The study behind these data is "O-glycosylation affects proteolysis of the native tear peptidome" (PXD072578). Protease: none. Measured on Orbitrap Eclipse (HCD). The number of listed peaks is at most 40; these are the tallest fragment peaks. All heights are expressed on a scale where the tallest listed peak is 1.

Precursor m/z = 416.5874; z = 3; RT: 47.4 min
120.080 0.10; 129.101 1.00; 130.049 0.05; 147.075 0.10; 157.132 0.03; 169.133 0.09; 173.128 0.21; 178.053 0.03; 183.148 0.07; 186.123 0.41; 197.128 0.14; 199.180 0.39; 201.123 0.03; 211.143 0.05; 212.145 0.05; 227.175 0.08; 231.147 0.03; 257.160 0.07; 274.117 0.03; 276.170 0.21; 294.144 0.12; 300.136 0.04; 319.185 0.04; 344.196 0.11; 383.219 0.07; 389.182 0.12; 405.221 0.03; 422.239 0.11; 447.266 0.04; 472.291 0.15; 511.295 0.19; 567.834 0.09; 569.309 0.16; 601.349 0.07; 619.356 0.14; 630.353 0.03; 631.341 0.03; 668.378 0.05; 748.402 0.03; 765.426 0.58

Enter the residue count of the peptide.
11 residues in total.

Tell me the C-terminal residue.
Q (glutamine).

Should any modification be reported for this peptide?
No reportable modification.

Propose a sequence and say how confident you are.
LLAGKPVFKFQ
Confidence: 0.99
Other candidates: -

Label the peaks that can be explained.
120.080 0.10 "imm F"; 129.101 1.00 "n/a"; 130.049 0.05 "y1-NH3"; 147.075 0.10 "y1"; 157.132 0.03 "n/a"; 169.133 0.09 "internal-PV-CO"; 173.128 0.21 "n/a"; 178.053 0.03 "n/a"; 183.148 0.07 "n/a"; 186.123 0.41 "internal-GK"; 197.128 0.14 "internal-PV"; 199.180 0.39 "a2"; 201.123 0.03 "n/a"; 211.143 0.05 "n/a"; 212.145 0.05 "n/a"; 227.175 0.08 "b2"; 231.147 0.03 "n/a"; 257.160 0.07 "internal-AGK"; 274.117 0.03 "n/a"; 276.170 0.21 "internal-FK"; 294.144 0.12 "y2"; 300.136 0.04 "n/a"; 319.185 0.04 "n/a"; 344.196 0.11 "internal-PVF"; 383.219 0.07 "y6^2+"; 389.182 0.12 "n/a"; 405.221 0.03 "n/a"; 422.239 0.11 "y3"; 447.266 0.04 "y7^2+"; 472.291 0.15 "internal-KPVF"; 511.295 0.19 "y9^2+"; 567.834 0.09 "y10^2+"; 569.309 0.16 "y4"; 601.349 0.07 "n/a"; 619.356 0.14 "internal-PVFKF"; 630.353 0.03 "n/a"; 631.341 0.03 "n/a"; 668.378 0.05 "y5"; 748.402 0.03 "y6-NH3"; 765.426 0.58 "y6"

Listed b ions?
b2.

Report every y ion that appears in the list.
y1, y2, y3, y4, y5, y6, y7, y9 and y10.

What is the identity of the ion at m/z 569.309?
m/z 569.309 corresponds to y4, i.e. the last 4 residues (FKFQ), charge 1+.

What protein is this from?
Secretoglobin family 1D member 1 (SCGB1D1, O95968), residues 35 to 45.